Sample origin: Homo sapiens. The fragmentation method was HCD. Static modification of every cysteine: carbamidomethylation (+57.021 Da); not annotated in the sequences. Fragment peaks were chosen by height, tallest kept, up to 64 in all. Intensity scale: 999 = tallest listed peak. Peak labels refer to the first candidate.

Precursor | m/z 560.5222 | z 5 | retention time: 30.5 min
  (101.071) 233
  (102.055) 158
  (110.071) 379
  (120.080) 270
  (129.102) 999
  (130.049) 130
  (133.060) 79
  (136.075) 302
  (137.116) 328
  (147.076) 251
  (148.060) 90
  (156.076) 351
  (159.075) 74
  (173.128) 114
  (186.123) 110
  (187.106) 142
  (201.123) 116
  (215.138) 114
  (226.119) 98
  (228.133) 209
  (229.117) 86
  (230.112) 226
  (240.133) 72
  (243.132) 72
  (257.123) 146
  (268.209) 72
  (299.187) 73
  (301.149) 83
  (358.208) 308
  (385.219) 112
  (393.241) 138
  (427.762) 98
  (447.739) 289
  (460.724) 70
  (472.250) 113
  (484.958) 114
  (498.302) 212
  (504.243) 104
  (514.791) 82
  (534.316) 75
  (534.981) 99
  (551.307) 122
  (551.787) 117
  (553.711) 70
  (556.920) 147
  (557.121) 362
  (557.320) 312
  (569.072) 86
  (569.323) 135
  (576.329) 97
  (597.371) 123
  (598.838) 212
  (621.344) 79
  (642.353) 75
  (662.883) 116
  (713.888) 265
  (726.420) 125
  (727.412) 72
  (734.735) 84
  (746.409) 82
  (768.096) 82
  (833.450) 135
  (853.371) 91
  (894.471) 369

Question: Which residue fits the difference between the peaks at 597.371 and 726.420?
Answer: The interval measures 129.049 and matches glutamate (E), residue mass 129.043.

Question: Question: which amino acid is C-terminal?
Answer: It is histidine (H).

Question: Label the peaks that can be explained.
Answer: 156.076 y1, 257.123 y2, 385.219 y3, 498.302 y4, 299.187 y5^2, 534.981 y13^3, 597.371 b5, 726.420 b6, 427.762 b7^2, 534.316 b9^2, 598.838 b10^2, 662.883 b11^2, 484.958 b12^3, 734.735 b18^3, 551.307 y9-NH3^2, 556.920 p-H2O^5, 557.121 p-NH3^5, 101.071 imm Q, 102.055 imm E, 110.071 imm H, 136.075 imm Y, 557.320 p-NH3^5 13C

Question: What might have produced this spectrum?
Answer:
1. LRKQAEKNVEKKIDKYTEVLKTH (confident)

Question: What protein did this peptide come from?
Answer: Large ribosomal subunit protein uL13 (RPL13A, P40429), residues 177 to 199.

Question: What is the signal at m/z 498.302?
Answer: At m/z 498.302: y4, corresponding to the last 4 residues (LKTH), charge 1+.

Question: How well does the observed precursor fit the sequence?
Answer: With a calculated m/z of 560.5236, the error comes to -2.4 ppm.

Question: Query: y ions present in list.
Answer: y1, y2, y3, y4, y5 and y13.